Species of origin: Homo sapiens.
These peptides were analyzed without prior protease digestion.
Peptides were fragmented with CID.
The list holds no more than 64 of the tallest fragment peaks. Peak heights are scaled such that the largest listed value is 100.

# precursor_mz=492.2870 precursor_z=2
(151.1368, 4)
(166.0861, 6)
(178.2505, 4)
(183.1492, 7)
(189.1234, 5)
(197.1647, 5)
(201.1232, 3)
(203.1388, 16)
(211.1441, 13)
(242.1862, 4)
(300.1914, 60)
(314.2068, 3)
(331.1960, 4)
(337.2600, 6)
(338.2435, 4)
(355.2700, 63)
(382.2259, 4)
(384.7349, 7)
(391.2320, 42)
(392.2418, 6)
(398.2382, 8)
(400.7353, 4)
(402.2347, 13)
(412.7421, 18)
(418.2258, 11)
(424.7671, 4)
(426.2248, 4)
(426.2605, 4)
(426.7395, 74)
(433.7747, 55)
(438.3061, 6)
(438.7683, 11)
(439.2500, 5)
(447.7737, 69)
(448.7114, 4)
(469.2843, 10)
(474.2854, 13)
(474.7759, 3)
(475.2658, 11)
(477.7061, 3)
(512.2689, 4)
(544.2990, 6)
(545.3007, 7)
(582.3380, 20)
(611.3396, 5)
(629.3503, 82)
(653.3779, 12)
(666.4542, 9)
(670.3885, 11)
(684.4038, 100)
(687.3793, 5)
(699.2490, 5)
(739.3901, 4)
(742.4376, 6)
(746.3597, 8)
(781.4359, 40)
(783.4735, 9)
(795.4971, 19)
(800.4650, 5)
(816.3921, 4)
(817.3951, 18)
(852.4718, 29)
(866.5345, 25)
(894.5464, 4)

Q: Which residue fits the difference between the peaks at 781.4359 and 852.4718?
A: The separation is 71.0359, consistent with alanine (A) at residue mass 71.0371.

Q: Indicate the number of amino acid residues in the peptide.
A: Its length is 9 residues.

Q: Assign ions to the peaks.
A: y2 +AL 203.1388; y3 +Q 331.1960; y4 +A 402.2347; b5 582.3380; b6 +A 653.3779; b7 +Q 781.4359; b8 +A 852.4718; b8++ 426.7395; b8-NH3++ 418.2258

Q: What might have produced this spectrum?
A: LHAFIAQAL (secure)
Apparently also in the isolation window: KILPTLEAV, charge 2, m/z 492.31; its peaks: y2 189.1234; b2 242.1862; b3 355.2700; y6 629.3503; b6 666.4542; y7 742.4376; b7 795.4971; b8 866.5345